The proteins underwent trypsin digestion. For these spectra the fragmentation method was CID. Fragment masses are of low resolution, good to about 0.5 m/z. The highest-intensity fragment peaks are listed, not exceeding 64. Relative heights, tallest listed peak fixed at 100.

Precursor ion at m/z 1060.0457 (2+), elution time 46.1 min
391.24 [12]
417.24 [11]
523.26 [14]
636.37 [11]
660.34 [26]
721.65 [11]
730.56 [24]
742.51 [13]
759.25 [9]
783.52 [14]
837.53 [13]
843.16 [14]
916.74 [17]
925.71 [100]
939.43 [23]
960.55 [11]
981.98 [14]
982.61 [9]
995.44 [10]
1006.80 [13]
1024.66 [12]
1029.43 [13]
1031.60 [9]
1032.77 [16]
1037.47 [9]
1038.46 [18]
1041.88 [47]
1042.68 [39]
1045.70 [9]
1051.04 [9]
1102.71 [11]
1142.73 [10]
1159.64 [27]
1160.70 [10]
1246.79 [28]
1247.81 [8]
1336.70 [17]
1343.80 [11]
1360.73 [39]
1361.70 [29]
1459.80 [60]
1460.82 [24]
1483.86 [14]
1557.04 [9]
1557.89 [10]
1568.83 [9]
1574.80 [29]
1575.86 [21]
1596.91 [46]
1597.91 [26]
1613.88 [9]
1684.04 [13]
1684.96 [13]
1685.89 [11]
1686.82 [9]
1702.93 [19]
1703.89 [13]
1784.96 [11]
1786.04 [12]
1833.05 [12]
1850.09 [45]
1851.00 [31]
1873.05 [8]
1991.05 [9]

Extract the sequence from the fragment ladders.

The precursor m/z of 1060.0457 at charge 2+ translates to a neutral mass of 2118.077 Da.

From a start of water plus a proton (19.018), the y ions read from the C-terminal end:
y? 523.26: +504.24 = a stretch of undetermined residues
y? 636.37: +113.11 = L/I
y? 783.52: +147.15 = F
y? 939.43: +155.91 = R
y? 1102.71: +163.28 = Y
y? 1159.64: +56.93 = G
y? 1246.79: +87.15 = S
y? 1360.73: +113.94 = N
y? 1459.80: +99.07 = V
y? 1574.80: +115.00 = D
y? 1702.93: +128.13 = K/Q
y? 1850.09: +147.16 = F
Delta mass, final y ion to intact peptide (MH+): 268.99 = a gap that fits L/I + R (order open)

Reading the b ions from the N-terminus, with a proton (1.007) as the start:
b? 417.24: +416.23 = a stretch of undetermined residues
b? 660.34: +243.10 = a gap that fits D + K/Q, or E + N, or G + W, or R + S (order open)
b? 960.55: +300.21 = a gap that fits H + Y, or N + W (order open)
b? 1336.70: +376.15 = a stretch of undetermined residues
b? 1483.86: +147.16 = F
b? 1596.91: +113.05 = L/I
b? 1784.96: +188.05 = a gap that fits G + M, or S + T (order open)
Mass difference, last b ion to MH+ minus H2O: 316.11 = a gap that fits C(+57.02) + R (order open)

That gives [268.99 Da]F(K/Q)DVNSGYRFL[188.05 Da][316.11 Da]; these steps do not settle the rest. Read L as L or I.

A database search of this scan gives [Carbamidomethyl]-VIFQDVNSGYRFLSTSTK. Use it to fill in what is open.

[Carbamidomethyl]-VI accounts for the 268.99 gap (calc. 269.174).
ST accounts for the 188.05 gap (calc. 188.080).
STK accounts for the 316.11 gap (calc. 316.175).
Whole peptide: calculated 2118.075 Da, measured 2118.077.

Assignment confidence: 0.90
Peaks accounted for: {"b3+": 417.24, "y5+": 523.26, "y6+": 636.37, "b5+": 660.34, "y13++": 730.56, "b6-NH3+ or b12++": 742.51, "y7+": 783.52, "y16++": 925.71, "y8+": 939.43, "b8+": 960.55, "y17++": 981.98, "parent-H2O++": 1051.04, "y9+": 1102.71, "y10+": 1159.64, "y10+ isotope": 1160.70, "y11+": 1246.79, "y11+ isotope": 1247.81, "b11+": 1336.70, "y12+": 1360.73, "y12+ isotope": 1361.70, "y13+": 1459.80, "y13+ isotope": 1460.82, "b12+": 1483.86, "a13+": 1568.83, "y14+": 1574.80, "y14+ isotope": 1575.86, "b13+": 1596.91, "b13+ isotope": 1597.91, "y15+": 1702.93, "y15+ isotope": 1703.89, "b15+": 1784.96, "b15+ isotope": 1786.04, "y16+": 1850.09, "y16+ isotope": 1851.00}